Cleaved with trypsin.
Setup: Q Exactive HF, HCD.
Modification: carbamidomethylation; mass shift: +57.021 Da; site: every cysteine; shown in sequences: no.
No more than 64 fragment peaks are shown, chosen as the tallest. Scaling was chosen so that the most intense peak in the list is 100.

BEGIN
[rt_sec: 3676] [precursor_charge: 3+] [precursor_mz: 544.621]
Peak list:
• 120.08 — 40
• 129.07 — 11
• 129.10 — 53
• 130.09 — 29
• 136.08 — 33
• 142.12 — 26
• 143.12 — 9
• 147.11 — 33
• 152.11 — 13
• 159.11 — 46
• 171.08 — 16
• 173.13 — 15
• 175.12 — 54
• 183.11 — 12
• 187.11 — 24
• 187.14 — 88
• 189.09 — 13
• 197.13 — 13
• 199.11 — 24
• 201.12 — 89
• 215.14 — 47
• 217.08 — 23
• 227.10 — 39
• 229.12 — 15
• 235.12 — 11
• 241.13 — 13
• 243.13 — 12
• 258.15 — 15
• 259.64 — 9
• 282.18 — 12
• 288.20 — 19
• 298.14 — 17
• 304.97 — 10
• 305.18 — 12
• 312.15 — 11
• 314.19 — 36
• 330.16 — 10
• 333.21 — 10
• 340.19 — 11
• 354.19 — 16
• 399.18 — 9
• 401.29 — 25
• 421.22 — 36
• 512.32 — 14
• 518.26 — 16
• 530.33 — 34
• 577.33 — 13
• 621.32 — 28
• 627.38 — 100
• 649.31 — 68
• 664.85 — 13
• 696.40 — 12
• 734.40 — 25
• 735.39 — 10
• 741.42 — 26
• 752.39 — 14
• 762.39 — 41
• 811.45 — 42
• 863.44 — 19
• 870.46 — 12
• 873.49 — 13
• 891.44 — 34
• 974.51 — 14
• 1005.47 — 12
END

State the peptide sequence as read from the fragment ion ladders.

Precursor: m/z 544.621; charge: 3+; neutral mass: 1630.841 Da.

y series, reading in from the C-terminus, initial value water plus a proton (19.018):
y1 175.12: +156.10 = R
y2 288.20: +113.08 = L/I
y3 401.29: +113.09 = L/I
y4 530.33: +129.04 = E
y5 627.38: +97.05 = P
y6 741.42: +114.04 = N
y7 870.46: +129.04 = E
Last y ion to MH+: 761.39 = an unresolved gap

Starting from a proton (1.007), the b series reads from the N-terminus:
b2 258.15: +257.14 = a gap that could be E + K, or R + T
b3 421.22: +163.07 = Y
b5 649.31: +228.09 = a gap that could be M + P, or N + N
b6 762.39: +113.08 = L/I
b7 891.44: +129.05 = E
b8 1005.47: +114.03 = N

What the steps support is {257.14}Y{228.09}LENPELLR; they leave the rest open. L = Leu or Ile.

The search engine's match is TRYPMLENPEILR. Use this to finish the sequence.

Gap 257.14 -> TR (257.149)
Gap 228.09 -> PM (228.093)
Its calculated mass is 1630.850 Da, and the precursor gives 1630.841.

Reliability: very high
Annotation:
- Y immonium, 136.08
- y1, 175.12
- b2-NH3, 241.13
- b2, 258.15
- b4++, 259.64
- y2, 288.20
- y5++, 314.19
- int(PEI), 340.19
- y3, 401.29
- b3, 421.22
- y4-H2O, 512.32
- y4, 530.33
- a5, 621.32
- y5, 627.38
- b5, 649.31
- a6, 734.40
- y6, 741.42
- b6, 762.39
- a7, 863.44
- y7, 870.46
- b7, 891.44
- b8, 1005.47
Probably mixed in: LTDISVTDPEKYPHMLSVK/4 at m/z 544.03, with y1 147.11, b2 215.14, b3 330.16, y3 333.21, y5 577.33, y7 811.45, y8 974.51